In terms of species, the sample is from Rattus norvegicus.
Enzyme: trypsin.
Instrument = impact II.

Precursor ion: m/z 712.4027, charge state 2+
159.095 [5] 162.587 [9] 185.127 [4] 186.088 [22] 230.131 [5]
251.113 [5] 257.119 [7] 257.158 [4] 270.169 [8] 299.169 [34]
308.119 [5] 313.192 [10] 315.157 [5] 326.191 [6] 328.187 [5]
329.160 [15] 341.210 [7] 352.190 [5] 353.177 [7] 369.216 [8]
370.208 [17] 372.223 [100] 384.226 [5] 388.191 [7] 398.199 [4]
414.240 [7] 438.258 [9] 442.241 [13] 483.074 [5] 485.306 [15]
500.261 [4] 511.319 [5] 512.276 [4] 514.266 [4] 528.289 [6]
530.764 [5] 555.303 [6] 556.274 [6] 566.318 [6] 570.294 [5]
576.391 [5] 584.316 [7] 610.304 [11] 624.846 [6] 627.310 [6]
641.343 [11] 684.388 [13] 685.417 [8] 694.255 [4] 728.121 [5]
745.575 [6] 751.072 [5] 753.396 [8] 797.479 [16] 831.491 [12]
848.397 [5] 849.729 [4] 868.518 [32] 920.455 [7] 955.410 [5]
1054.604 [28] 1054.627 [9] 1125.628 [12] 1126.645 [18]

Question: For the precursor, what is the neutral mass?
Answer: From (m/z − 1.00728) × 2 we get 1422.791 Da.

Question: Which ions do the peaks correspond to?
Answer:
372.223	y3 +PQK
485.306	y4 +I
797.479	y7 +LAQ
868.518	y8 +A
1054.604	y9 +W
1125.628	y10 +A
186.088	b2 +NA
299.169	b3 +I
370.208	b4 +A
257.158	y2-H2O
353.177	b4-NH3
610.304	b6-NH3
185.127	AI internal
329.160	AWA internal
442.241	AIAW internal

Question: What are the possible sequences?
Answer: NAIAWALAQIPQK
Posterior probability: 99%

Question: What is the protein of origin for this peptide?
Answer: UDP-glucuronosyltransferase 2B17 (Ugt2b17, P08542), residues 323 to 335 (shared; other genes: 7).

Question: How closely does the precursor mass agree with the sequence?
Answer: m/z calculated: 712.4064. Resulting error: -5.3 ppm.

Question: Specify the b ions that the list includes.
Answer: b2, b3 and b4.